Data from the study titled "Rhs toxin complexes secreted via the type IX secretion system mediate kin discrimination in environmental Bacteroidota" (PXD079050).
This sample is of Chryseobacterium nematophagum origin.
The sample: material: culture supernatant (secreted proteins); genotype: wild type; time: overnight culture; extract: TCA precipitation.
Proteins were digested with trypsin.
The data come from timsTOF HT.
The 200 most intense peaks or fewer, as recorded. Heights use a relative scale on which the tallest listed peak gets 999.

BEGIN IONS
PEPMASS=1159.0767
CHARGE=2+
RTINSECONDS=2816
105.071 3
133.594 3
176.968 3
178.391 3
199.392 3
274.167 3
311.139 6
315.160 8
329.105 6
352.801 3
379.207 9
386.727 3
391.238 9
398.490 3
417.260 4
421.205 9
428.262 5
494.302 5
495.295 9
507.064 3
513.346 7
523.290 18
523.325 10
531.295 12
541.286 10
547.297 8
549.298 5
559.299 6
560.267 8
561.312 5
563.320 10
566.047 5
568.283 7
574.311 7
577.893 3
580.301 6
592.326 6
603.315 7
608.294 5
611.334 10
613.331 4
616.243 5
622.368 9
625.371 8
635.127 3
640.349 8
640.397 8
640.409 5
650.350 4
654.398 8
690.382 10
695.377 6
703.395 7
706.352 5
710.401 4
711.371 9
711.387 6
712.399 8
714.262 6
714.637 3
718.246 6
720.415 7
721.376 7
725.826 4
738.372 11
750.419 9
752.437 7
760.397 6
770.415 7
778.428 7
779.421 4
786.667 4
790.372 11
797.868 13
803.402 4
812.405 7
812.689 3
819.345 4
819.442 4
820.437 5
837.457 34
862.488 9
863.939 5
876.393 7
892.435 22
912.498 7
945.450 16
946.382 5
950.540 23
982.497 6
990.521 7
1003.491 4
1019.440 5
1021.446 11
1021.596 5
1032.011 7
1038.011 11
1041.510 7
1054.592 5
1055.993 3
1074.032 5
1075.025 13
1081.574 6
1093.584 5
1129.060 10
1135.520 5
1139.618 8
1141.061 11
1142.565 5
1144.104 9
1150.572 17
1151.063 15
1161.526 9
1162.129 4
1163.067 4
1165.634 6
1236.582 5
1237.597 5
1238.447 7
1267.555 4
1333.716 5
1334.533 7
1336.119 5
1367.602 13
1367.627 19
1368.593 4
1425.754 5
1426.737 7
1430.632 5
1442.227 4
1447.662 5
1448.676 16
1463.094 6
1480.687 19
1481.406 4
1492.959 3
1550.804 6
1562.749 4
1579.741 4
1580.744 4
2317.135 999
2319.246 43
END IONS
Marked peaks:
b4	315.160
b7	738.372
y15++	790.372
b8-H2O	819.442
b8	837.457
y9	892.435
y17++	945.450
b9	950.540
b20-H2O++	1041.510
y20++	1074.032
b10	1081.574
y11	1135.520
precursor-NH3++	1150.572
precursor-NH3++ isotope	1151.063
y12	1236.582
y13	1367.602
y14	1480.687
y15-NH3	1562.749
y15	1579.741
y15 isotope	1580.744
precursor	2317.135
Proposed peptides:
* VASGIYFVLMTNEDGSDKATAK, 0.60
Measured neutral mass: 2316.139 Da